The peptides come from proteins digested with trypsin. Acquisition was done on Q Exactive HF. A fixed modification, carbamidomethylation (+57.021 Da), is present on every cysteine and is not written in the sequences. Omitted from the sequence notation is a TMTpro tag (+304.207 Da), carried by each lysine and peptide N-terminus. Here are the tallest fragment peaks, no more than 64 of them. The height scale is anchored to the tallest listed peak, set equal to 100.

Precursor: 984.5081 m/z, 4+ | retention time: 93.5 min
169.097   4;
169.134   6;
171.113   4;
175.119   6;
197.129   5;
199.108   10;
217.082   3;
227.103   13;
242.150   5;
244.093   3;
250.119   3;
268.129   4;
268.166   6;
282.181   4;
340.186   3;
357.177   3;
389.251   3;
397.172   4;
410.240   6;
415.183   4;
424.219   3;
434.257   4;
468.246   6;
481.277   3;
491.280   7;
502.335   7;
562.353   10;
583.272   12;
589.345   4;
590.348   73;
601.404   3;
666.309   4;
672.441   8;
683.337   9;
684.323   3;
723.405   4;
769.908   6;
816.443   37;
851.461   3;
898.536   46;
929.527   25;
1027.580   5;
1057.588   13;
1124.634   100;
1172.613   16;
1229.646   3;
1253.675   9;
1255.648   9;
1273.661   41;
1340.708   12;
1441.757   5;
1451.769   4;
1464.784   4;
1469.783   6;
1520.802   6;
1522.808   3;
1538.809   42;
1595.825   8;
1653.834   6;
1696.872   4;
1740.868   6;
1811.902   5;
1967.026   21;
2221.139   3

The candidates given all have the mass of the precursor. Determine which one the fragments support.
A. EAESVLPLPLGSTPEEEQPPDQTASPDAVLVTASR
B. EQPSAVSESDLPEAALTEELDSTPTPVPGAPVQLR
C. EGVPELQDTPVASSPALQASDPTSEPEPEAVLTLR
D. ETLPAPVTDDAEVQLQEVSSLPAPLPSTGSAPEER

C, sequence EGVPELQDTPVASSPALQASDPTSEPEPEAVLTLR. Looking at matched b and y ions, we get 2 for A, 2 for B, 25 for C and 2 for D.

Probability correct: 99%
Ions assigned: 169.097: int. PA | 169.134: int. VP-CO | 171.113: int. VA | 175.119: y1 | 197.129: int. VP | 199.108: int. TP | 217.082: int. DT | 227.103: int. PE | 242.150: int. LQ | 244.093: int. QD | 268.166: int. PVA | 282.181: int. PAL | 340.186: int. PEL | 357.177: int. LQD | 389.251: y3 | 410.240: int. PALQ | 415.183: int. PTSE | 434.257: b1 | 468.246: int. PELQ | 481.277: int. PALQA | 491.280: b2 | 502.335: y4 | 562.353: a3 | 583.272: int. PELQD | 590.348: b3 | 601.404: y5 | 672.441: y6 | 684.323: int. PELQDT | 769.908: y14^2 | 816.443: b5 | 898.536: y8 | 929.527: b6 | 1027.580: y9 | 1057.588: b7 | 1124.634: y10 | 1172.613: b8 | 1253.675: y11 | 1255.648: b9-H2O | 1273.661: b9 | 1340.708: y12 | 1441.757: y13 | 1451.769: b11-H2O | 1469.783: b11 | 1520.802: y14-H2O | 1522.808: b12-H2O | 1538.809: y14 | 1653.834: y15 | 1696.872: b14-H2O | 1740.868: y16 | 2221.139: y21